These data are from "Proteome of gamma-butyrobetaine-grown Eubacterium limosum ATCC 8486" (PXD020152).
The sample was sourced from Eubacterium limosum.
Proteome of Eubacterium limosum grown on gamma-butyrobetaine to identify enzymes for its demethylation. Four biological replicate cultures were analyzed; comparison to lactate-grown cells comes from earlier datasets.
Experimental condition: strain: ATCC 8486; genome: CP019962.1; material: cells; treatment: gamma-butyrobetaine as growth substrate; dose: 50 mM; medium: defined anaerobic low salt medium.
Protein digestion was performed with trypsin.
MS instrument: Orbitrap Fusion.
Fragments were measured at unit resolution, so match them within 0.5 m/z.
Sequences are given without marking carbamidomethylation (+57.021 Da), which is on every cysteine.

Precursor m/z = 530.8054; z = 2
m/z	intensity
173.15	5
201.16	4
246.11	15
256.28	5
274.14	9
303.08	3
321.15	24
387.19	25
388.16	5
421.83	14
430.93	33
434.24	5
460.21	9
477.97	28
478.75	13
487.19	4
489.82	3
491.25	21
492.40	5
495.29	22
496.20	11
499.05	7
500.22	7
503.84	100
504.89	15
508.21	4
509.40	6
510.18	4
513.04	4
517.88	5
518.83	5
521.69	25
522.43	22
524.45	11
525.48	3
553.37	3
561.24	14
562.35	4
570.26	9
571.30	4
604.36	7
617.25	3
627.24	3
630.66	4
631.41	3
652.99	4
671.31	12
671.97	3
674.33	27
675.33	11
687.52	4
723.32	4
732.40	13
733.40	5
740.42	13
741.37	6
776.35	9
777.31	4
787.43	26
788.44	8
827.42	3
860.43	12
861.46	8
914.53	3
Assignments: a2 173.15 | b2 201.16 | y5 2+ 246.11 | y3 321.15 | y8-H2O 2+ 421.83 | y8 2+ 430.93 | y4 434.24 | y5 491.25 | y5 isotope 492.40 | prec-H2O 2+ 521.69 | b5-NH3 553.37 | b5 570.26 | b5 isotope 571.30 | y6 604.36 | b6 627.24 | b7-NH3 723.32 | y7 732.40 | y7 isotope 733.40 | b7 740.42 | b7 isotope 741.37 | b8 827.42 | y8 860.43 | y8 isotope 861.46 | b9 914.53
Candidates:
1. SLQQLGISSK | 99%
Mods: none; Chemical formula: C45H81N13O16; Theoretical neutral mass: 1059.5924 Da; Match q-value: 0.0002; From protein: ATP-binding protein (rsbT, A0A6N3F552); Taxon: Eubacterium limosum; Precursor neutral mass: 1059.596 Da; Residues whose order the peaks leave open: S1-L2